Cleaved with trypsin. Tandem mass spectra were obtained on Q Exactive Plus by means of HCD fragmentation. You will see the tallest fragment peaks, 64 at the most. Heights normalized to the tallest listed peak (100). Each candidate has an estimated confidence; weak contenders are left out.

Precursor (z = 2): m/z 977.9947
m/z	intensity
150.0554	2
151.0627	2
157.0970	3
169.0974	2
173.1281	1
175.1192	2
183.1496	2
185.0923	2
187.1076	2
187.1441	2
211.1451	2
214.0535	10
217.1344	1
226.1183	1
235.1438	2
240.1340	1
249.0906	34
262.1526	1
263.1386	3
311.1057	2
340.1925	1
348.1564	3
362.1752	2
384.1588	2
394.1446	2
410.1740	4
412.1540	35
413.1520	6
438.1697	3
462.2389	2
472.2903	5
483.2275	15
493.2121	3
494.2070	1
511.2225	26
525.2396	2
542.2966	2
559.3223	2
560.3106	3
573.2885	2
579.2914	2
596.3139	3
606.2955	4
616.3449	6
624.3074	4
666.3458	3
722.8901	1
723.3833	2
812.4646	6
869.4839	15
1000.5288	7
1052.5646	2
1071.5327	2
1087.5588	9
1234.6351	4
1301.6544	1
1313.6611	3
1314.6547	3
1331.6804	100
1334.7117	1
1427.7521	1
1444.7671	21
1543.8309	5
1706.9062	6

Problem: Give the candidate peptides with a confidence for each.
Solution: TM(+15.99)YVLPFSMGPVGSPLSR, probability 0.99

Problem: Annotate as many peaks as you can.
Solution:
ion	m/z
y1 +R	175.1192
y2 +S	262.1526
y4 +PL	472.2903
y5 +S	559.3223
y6 +G	616.3449
y8 +PV	812.4646
y9 +G	869.4839
y10 +M	1000.5288
y11 +S	1087.5588
y12 +F	1234.6351
y13 +P	1331.6804
y13^2	666.3458
y14 +L	1444.7671
y14^2	722.8901
y15 +V	1543.8309
y16 +Y	1706.9062
b2 +TM(+15.99)	249.0906
b3 +Y	412.1540
b4 +V	511.2225
b5 +L	624.3074
y5-NH3	542.2966
y13-H2O	1313.6611
y13-NH3	1314.6547
y14-NH3	1427.7521
b2-CH4SO	185.0923
b3-CH4SO	348.1564
b3-H2O	394.1446
b4-H2O	493.2121
b5-CH4SO	560.3106
b5-H2O	606.2955
a3	384.1588
a4	483.2275
a5	596.3139
int VG	157.0970
int LP-CO	183.1496
int LP	211.1451
int YV-CO	235.1438
int YV	263.1386
int M(+15.99)Y	311.1057
int M(+15.99)YV	410.1740

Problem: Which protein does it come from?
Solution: Phosphoenolpyruvate carboxykinase [GTP], mitochondrial (PCK2, Q16822), residues 156 to 173.

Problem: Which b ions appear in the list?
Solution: b2, b3, b4 and b5.

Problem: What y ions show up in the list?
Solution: y1, y2, y4, y5, y6, y8, y9, y10, y11, y12, y13, y14, y15 and y16.